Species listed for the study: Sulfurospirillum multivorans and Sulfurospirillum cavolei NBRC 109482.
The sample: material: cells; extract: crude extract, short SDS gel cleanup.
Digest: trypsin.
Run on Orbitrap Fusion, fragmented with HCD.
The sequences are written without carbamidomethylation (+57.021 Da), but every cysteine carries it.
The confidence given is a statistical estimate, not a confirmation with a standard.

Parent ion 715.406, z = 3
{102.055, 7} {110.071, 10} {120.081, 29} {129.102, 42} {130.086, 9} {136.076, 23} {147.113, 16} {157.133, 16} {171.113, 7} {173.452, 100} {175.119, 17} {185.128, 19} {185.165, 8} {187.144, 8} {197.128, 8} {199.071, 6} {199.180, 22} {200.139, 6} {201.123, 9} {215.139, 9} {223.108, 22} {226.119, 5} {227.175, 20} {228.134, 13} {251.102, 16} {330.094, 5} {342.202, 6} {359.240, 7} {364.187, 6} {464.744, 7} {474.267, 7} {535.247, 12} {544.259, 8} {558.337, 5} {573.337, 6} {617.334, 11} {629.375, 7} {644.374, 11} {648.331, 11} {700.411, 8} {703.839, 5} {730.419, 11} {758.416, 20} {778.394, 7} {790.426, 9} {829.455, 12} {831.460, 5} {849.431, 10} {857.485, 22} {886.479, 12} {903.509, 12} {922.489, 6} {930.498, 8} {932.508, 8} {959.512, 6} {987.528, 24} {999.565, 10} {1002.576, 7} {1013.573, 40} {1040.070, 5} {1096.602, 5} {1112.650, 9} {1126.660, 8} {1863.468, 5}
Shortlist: {"IIITEFSDILIGFVVHEAK": "90%"}
Molecular formula: C102H162N22O28
Calculated monoisotopic mass: 2143.1929 Da
Species: Sulfurospirillum multivorans
Order not fixed by the main ion series: I3-I9, F13-A18
Peaks accounted for:
- 102.055: E immonium
- 110.071: H immonium
- 120.081: F immonium
- 129.102: y1-H2O+
- 130.086: y1-NH3+
- 147.113: y1+
- 199.180: a2+
- 200.139: y2-H2O+
- 201.123: y2-NH3+
- 227.175: b2+
- 829.455: y7+
- 886.479: y8+
- 959.512: y17++
- 999.565: y9+
- 1112.650: y10+
Likely interfering peptide: SYLIDLNYDITEAANIGVR (3+), giving y1+ 175.119, b2+ 251.102, b3+ 364.187, y5+ 558.337, y6+ 629.375, y7+ 700.411, y9+ 930.498